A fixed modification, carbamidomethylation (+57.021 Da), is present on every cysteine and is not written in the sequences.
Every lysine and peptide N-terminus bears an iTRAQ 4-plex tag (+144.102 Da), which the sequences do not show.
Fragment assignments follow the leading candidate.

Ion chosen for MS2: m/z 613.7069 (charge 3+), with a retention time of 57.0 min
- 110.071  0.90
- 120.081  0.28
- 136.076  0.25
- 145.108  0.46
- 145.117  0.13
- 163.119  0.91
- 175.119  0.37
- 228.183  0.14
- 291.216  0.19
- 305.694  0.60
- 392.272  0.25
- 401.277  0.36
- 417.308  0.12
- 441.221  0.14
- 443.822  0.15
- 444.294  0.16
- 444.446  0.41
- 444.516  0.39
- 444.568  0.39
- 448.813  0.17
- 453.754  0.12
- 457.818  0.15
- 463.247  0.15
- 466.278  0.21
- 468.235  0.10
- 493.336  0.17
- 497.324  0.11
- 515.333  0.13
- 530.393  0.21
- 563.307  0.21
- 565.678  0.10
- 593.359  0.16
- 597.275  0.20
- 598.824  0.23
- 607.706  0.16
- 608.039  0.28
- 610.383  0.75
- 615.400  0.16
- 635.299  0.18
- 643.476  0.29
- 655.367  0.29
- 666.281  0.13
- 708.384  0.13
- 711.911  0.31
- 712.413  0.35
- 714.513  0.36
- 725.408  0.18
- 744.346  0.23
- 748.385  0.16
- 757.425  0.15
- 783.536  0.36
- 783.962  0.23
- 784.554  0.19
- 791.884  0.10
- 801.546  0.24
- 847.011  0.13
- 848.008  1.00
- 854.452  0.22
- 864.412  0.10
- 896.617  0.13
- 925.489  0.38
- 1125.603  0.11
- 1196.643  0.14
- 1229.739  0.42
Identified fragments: 291.216: y(1) +K; 610.383: y(3) +YR; 305.694: y(3)^2+; 725.408: y(4) +D; 854.452: y(5) +E; 925.489: y(6) +A; 463.247: y(6)^2+; 1125.603: y(8) +SI; 563.307: y(8)^2+; 1196.643: y(9) +A; 598.824: y(9)^2+; 655.367: y(10)^2+ +L; 711.911: y(11)^2+ +L; 417.308: b(1) +K; 530.393: b(2) +L; 643.476: b(3) +L; 714.513: b(4) +A; 801.546: b(5) +S; 401.277: b(5)^2+; 457.818: b(6)^2+ +I; 493.336: b(7)^2+ +A; 1229.739: b(9) +ED; 593.359: y(3)-17; 708.384: y(4)-17; 783.536: b(5)-18; 392.272: b(5)-18^2+; 896.617: b(6)-18; 448.813: b(6)-18^2+; 607.706: parent-18^3+; 608.039: parent-17^3+; 136.076: Imm-Y; 712.413: y(11)^2+ M+1
Interpretation: KLLASIAEDYRK
Confidence: confident
Molecular formula: C75[13C]9H143N20[15N]3O22
Calculated mass: 1838.0991 Da
Bonds covered: 10 of 11
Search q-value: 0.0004
Species: Homo sapiens
Neutral mass: 1838.099 Da

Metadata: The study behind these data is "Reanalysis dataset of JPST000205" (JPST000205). organism=Homo sapiens. Quantitative proteomics comparing a metastatic clone of the colorectal cancer cell line HCT116 with its non-metastatic parent clone. Samples were iTRAQ 4-plex labelled (metastatic: 116/117. iTRAQ 4-plex labelled peptides from HCT116 clones, SCX fractionation, reversed-phase LC-MS/MS on LTQ Orbitrap Velos with HCD (and CID) fragmentation. Recorded for this sample: strain: HCT116; material: cells; health: colorectal cancer; itraq mix: metastatic clone (116, 117) vs non-metastatic parent clone (114, 115). Protein digestion was performed with trypsin. MS instrument: LTQ Orbitrap Velos.